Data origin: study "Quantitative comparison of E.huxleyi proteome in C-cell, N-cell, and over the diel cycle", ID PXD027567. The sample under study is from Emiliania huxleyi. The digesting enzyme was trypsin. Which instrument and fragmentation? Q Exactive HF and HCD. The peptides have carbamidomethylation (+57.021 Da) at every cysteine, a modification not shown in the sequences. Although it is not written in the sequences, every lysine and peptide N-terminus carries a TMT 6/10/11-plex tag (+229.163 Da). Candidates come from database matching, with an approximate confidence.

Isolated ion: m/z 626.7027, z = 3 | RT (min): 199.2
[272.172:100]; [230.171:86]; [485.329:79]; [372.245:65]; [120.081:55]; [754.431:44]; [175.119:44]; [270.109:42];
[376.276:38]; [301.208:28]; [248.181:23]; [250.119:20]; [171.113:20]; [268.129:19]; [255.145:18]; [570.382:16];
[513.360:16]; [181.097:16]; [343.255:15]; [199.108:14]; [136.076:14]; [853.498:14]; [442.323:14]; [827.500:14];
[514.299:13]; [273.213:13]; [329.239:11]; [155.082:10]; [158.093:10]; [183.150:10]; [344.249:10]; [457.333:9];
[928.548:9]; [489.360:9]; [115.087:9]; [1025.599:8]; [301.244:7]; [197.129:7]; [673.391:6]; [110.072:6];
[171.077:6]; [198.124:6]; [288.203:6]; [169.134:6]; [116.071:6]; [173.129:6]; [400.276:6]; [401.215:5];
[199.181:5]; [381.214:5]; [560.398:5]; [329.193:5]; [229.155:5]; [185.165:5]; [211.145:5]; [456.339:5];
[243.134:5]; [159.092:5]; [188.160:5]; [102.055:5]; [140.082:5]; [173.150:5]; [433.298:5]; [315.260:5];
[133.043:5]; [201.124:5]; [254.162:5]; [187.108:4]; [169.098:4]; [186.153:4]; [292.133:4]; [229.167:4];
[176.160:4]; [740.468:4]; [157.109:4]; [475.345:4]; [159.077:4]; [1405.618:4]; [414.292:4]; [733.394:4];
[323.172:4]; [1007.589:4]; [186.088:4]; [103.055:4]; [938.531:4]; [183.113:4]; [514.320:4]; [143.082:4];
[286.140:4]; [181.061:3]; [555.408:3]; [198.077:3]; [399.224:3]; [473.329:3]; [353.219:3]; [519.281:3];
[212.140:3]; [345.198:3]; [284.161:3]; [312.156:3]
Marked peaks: 175.12 -> y1+ +R, 272.17 -> y2+ +P, 401.22 -> y3+ +E, 514.30 -> y4+ +L, 740.47 -> y6+ +LL, 827.50 -> y7+ +S, 928.55 -> y8+ +T, 1025.60 -> y9+ +P, 301.21 -> b1+ +A, 372.25 -> b2+ +A, 485.33 -> b3+ +L, 754.43 -> b6+ +PGD, 853.50 -> b7+ +V, 157.11 -> y1-H2O+, 158.09 -> y1-NH3+, 254.16 -> y2-H2O+, 255.15 -> y2-NH3+, 1007.59 -> y9-H2O+, 273.21 -> a1+, 344.25 -> a2+, 457.33 -> a3+, 155.08 -> internal-PG, 169.13 -> internal-VP-CO, 171.11 -> internal-PT-CO, 173.13 -> internal-SL-CO, 181.10 -> internal-PT-H2O, 183.11 -> internal-SL-H2O, 183.15 -> internal-LP-CO, 197.13 -> internal-VP, 199.11 -> internal-PT, 201.12 -> internal-SL, 211.15 -> internal-LP, 243.13 -> internal-LE, 268.13 -> internal-PTS-H2O, 270.11 -> internal-PGD, 286.14 -> internal-PTS, 312.16 -> internal-DVP, 399.22 -> internal-PTSL, 102.06 -> imm E, 230.17 -> cleaved tag
Interpretation: AALPGDVPTSLLLEPR
Estimated confidence: high, 99%
Elemental formula: C82[13C]4H145N20[15N]O25
Theoretical neutral mass: 1877.0825 Da
Mass error: +2.0 ppm
Protein match: EGF-like domain-containing protein (EHUX00137_LOCUS25600, A0A7S3WK65)
Organism: Emiliania huxleyi